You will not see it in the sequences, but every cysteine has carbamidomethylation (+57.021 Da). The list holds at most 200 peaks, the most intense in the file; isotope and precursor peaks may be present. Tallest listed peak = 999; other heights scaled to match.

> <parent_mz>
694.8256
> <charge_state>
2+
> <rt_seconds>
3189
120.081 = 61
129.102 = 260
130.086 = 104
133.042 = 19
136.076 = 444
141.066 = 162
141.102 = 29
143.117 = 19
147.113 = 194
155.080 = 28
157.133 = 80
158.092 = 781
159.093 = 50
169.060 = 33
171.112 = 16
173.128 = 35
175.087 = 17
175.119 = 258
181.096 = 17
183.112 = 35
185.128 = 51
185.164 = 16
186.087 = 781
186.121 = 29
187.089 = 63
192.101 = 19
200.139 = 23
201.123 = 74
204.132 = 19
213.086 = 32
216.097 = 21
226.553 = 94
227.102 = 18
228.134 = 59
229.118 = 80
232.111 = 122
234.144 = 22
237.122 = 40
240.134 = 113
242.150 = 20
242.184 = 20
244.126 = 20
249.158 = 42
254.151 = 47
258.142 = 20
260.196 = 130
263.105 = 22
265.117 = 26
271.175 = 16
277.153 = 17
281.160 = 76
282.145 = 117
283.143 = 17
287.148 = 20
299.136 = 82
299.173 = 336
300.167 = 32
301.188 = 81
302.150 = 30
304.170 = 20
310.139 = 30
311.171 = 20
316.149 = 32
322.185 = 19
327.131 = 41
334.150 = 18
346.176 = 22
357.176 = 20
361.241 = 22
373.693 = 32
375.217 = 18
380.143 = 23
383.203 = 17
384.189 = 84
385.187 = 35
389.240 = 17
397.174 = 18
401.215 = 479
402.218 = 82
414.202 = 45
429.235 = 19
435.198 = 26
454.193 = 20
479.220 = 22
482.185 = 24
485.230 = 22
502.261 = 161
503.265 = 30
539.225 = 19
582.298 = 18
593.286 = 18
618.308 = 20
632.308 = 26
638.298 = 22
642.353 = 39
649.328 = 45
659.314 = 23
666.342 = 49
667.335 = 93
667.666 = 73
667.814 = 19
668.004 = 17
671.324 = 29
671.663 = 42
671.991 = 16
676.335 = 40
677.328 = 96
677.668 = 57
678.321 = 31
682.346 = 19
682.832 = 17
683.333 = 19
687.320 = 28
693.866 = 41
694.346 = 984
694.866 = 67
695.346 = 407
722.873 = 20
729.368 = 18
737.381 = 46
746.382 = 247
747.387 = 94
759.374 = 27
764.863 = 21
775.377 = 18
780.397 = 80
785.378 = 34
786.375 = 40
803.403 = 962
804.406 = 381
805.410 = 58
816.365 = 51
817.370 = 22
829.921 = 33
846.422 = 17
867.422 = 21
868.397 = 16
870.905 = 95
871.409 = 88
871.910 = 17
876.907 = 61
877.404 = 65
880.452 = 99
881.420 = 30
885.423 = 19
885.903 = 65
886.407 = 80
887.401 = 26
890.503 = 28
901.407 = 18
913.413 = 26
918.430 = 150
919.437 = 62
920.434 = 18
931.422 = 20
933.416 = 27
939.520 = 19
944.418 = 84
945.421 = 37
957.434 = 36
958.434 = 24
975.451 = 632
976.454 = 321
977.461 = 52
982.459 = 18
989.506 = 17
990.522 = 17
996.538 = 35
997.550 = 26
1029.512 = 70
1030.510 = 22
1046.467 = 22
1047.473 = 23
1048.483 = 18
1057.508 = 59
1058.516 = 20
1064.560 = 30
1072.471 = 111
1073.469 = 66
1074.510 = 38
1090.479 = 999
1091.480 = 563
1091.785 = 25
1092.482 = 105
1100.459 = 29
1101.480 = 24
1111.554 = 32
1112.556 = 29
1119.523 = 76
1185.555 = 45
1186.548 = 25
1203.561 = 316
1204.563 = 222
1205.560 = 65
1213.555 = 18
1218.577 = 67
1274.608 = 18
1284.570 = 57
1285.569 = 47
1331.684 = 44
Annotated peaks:
imm. F 120.081
internal GP 155.080
internal AL-CO 157.133
a2 158.092
b2-NH3 169.060
y1 175.119
internal AL 185.128
b2 186.087
b2 isotope 187.089
internal LD-CO 201.123
internal PE 227.102
internal LD 229.118
a3 271.175
b3-H2O 281.160
b3-NH3 282.145
b3 299.173
internal GPF 302.150
internal GDGP 327.131
internal PFT 346.176
internal ALDG 357.176
y6++ 373.693
y3-H2O 383.203
y3-NH3 384.189
b4-NH3 397.174
y3 401.215
y3 isotope 402.218
b4 414.202
b5-NH3 454.193
y9-H2O++ 479.220
y4-NH3 485.230
y4 502.261
y4 isotope 503.265
y11-H2O++ 593.286
y5-NH3 632.308
y5 649.328
y6 746.382
y6 isotope 747.387
y7-NH3 786.375
y7 803.403
y7 isotope 804.406
y7 2nd isotope 805.410
y8-NH3 901.407
y8 918.430
y8 isotope 919.437
y8 2nd isotope 920.434
y9-H2O 957.434
y9-H2O isotope 958.434
y9 975.451
y9 isotope 976.454
y9 2nd isotope 977.461
y10-H2O 1072.471
y10-H2O isotope 1073.469
y10 1090.479
y10 isotope 1091.480
y10 2nd isotope 1092.482
y11-H2O 1185.555
y11 1203.561
y11 isotope 1204.563
y11 2nd isotope 1205.560
y12 1274.608
Candidate: NALDGDGPFTPER
ID confidence: 99%
Other possibilities: n/a
Modifications: none | Calculated mass: 1387.6368 Da | Precursor error: -0.1 ppm | Bond coverage: 11 of 12 | Protein match: Probable butyrate kinase (buk, H9UAE4) | Location: 201-213 | Observed mass: 1387.637 Da | Cleavage: one end was not made by the enzyme

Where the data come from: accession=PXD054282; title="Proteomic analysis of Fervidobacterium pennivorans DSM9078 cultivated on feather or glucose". Sample species: Fervidobacterium pennivorans DSM 9078. The sample: strain: DSM 9078; genome: CP003260. For digestion, trypsin was used. Acquisition instrument: Orbitrap Exploris 480.